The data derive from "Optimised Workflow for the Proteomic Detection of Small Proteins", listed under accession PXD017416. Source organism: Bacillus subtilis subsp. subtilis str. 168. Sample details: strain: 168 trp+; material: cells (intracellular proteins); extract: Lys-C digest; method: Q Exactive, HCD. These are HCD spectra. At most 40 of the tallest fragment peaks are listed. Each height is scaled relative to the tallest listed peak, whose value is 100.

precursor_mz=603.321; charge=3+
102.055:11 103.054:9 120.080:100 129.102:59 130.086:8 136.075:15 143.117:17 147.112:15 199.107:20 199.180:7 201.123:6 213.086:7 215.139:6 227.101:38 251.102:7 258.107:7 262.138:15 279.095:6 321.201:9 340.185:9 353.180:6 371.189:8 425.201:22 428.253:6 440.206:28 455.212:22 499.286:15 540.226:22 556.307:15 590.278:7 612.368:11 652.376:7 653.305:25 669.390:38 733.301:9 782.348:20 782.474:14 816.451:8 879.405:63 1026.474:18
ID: GIKEQLIFPEIDYDK
Confidence in the match: firm, 99%
Alternative assignments: nothing close
Chemical formula: C84H130N18O26
Monoisotopic mass: 1806.9404 Da
Matched intensity: 89%
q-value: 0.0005
Protein: Large ribosomal subunit protein uL5 (rplE, P12877)
Observed mass: 1806.941 Da
Peak labels:
102.055: imm(E)
120.080: imm(F)
129.102: y1-H2O
130.086: y1-NH3
136.075: imm(Y)
143.117: a2
147.112: y1
199.107: int. PE-CO
227.101: int. PE
251.102: int. DY-CO
258.107: int. EQ
262.138: y2
279.095: int. DY
340.185: int. PEI
353.180: int. EQL-H2O
371.189: int. EQL
425.201: y3
440.206: y7 2+
455.212: int. PEID
499.286: int. IKEQ
540.226: y4
556.307: b5
653.305: y5
669.390: b6
733.301: int. PEIDYD
782.348: y6
782.474: b7
879.405: y7
1026.474: y8